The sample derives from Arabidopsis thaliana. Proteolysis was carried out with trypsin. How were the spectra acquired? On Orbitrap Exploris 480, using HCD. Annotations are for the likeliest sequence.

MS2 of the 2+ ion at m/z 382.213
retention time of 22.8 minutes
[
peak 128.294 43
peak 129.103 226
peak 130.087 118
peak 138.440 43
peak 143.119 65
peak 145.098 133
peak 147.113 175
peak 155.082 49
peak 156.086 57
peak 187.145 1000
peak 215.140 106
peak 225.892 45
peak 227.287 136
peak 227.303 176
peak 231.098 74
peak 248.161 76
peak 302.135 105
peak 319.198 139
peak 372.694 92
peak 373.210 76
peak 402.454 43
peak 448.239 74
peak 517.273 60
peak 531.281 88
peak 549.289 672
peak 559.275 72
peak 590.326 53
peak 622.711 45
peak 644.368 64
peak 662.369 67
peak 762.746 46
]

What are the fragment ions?
ion	m/z
y1	147.113
y2	248.161
y3	319.198
y4	448.239
y5	549.289
y6	662.369
b2	215.140
y1-H2O	129.103
y1-NH3	130.087
y5-H2O	531.281
y6-H2O	644.368
a2	187.145
prec-H2O 2+	373.210
internal-TE	231.098
internal-TEA	302.135

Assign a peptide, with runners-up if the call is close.
TLTEATK (confident)